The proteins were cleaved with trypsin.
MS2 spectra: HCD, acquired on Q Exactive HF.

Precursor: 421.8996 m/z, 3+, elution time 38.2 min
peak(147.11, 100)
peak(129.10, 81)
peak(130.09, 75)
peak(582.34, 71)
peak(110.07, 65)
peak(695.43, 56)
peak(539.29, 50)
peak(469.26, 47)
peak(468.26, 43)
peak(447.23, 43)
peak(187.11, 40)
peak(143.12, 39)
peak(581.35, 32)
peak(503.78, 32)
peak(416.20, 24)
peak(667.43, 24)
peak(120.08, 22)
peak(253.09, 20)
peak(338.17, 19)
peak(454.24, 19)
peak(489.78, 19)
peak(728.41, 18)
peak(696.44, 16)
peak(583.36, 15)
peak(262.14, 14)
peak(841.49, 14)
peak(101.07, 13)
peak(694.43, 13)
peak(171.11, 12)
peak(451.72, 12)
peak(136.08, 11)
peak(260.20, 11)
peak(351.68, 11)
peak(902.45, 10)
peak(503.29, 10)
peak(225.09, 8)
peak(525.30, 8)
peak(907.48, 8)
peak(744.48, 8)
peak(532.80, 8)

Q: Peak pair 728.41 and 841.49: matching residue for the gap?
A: A gap of 113.08 fits leucine or isoleucine (L/I), residue mass 113.08.

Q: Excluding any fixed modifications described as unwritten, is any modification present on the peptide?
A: No.

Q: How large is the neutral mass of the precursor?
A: The expression (m/z − 1.00728) × 3 evaluates to 1262.677 Da.

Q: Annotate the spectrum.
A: 187.11 (y2+ +PA) | 728.41 (y7+) | 841.49 (y8+ +I) | 489.78 (y9++ +H) | 171.11 (b2+ +AV) | 447.23 (b8++) | 503.78 (b9++ +I) | 539.29 (b10++ +A) | 143.12 (a2+) | 110.07 (Imm-H)

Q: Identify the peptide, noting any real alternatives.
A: AVDHINSRIAPA (firm)

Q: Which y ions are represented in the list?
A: y2, y7, y8 and y9.